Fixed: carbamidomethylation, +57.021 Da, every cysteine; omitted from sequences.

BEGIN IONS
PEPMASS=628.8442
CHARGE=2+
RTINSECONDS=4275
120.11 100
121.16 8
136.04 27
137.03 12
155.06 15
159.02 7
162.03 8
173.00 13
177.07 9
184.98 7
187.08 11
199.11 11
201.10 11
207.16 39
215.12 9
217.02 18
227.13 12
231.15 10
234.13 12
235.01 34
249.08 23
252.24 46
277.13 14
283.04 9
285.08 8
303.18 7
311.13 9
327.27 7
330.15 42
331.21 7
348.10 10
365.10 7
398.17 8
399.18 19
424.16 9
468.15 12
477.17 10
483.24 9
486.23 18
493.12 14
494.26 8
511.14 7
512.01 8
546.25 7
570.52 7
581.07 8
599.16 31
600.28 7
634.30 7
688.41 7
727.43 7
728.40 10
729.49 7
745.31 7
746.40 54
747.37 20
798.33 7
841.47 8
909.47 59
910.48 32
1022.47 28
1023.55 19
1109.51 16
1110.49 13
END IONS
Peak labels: y1 +K[+8.0142] 155.06 | y2 +P 252.24 | y3 +F 399.18 | y4 +S 486.23 | y5 +L 599.16 | y6 +F 746.40 | y7 +Y 909.47 | y8 +L 1022.47 | y8++ 512.01 | y9 +S 1109.51 | b2 +FS 235.01 | b3 +L 348.10 | b4 +Y 511.14 | y2-H2O 234.13 | y4-H2O 468.15 | y6-H2O 728.40 | y9-H2O++ 546.25 | b2-H2O 217.02 | b3-H2O 330.15 | b4-H2O 493.12 | a2 207.16 | a4 483.24 | imm Y 136.04 | y5 isotope 600.28 | y6 isotope 747.37 | y7 isotope 910.48 | y8 isotope 1023.55 | y9 isotope 1110.49
Top hit: FSLYFLSFPK[+8.0142], 0.99
Mods: a heavy SILAC label on K10
Mass error: +0.5 ppm
Bonds covered: 9 of 9
Protein: Glyoxalase I (GLO1, P50107)
Position in protein: 59-68
Residues the ladder does not order: none

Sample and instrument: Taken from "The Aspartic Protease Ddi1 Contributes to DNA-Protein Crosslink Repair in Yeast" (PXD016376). The biological source of the sample is Saccharomyces cerevisiae. Conditions of this sample: material: chromatin fraction. Protease for the digest: trypsin. These are HCD spectra acquired on Orbitrap Fusion. Low-resolution MS/MS; allow 0.5 m/z on fragment masses.